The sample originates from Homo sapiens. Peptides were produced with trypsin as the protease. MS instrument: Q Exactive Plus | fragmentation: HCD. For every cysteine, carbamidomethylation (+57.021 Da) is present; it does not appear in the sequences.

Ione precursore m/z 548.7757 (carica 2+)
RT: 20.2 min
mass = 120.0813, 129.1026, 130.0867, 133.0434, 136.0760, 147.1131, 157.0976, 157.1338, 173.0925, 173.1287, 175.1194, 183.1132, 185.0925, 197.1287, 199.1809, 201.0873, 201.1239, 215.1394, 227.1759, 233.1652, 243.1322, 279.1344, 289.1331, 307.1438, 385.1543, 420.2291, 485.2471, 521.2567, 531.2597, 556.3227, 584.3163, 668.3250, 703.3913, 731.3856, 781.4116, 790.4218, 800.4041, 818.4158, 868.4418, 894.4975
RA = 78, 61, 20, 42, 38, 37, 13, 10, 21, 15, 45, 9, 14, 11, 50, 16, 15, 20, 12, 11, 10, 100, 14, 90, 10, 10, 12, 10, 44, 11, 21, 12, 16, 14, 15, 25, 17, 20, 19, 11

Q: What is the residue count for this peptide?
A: Its length is 9 residues.

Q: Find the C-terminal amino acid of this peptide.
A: Y, that is, tyrosine.

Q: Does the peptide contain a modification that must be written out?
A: No, nothing to report.

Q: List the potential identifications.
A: DRNVVFSPY (0.98)

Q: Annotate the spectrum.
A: 279.1344 -> y2, 485.2471 -> b4, 584.3163 -> b5, 731.3856 -> b6, 818.4158 -> b7, 800.4041 -> b7-H2O, 556.3227 -> a5, 703.3913 -> a6, 790.4218 -> a7, 120.0813 -> imm. F, 136.0760 -> imm. Y

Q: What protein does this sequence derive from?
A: Plasminogen activator inhibitor 1 (SERPINE1, P05121), residues 52 to 60.

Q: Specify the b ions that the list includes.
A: b4, b5, b6 and b7.

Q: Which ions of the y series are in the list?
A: y2.

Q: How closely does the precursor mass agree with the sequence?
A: Theory gives m/z 548.7747; the error is then +1.8 ppm.